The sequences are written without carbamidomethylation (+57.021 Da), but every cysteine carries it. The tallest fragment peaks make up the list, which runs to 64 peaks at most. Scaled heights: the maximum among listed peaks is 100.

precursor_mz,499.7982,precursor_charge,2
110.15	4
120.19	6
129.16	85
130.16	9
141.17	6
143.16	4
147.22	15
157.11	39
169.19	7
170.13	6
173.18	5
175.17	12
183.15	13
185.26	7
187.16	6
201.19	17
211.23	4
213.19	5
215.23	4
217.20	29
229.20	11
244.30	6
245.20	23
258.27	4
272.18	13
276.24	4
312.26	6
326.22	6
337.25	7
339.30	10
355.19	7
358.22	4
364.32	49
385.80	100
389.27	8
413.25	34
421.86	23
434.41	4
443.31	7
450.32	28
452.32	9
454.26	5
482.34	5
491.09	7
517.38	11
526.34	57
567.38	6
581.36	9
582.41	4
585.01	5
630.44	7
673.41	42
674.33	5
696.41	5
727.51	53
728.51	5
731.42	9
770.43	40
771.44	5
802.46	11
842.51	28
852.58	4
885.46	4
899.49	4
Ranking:
  GVDPLKLEK	98%
Mods: none
Molecular formula: C45H79N11O14
Precursor error: +1.1 ppm
Bonds covered: 7 of 8
Residues the ladder does not order: G1-V2
Peaks accounted for: {"147.22": "y1", "276.24": "y2", "389.27": "y3", "517.38": "y4", "630.44": "y5", "727.51": "y6", "364.32": "y6++", "842.51": "y7", "421.86": "y7++", "157.11": "b2", "272.18": "b3", "482.34": "b5", "852.58": "b8", "258.27": "y2-H2O", "129.16": "a2", "244.30": "a3", "454.26": "a5", "728.51": "y6 M+1"}

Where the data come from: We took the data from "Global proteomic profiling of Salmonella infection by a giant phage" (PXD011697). Taxonomy: Salmonella phage SPN3US. Experimental condition: material: cells; medium: M9CA medium with glucose. Digested with trypsin. Acquisition instrument: Orbitrap Fusion Lumos. Low-resolution MS/MS; allow 0.5 m/z on fragment masses.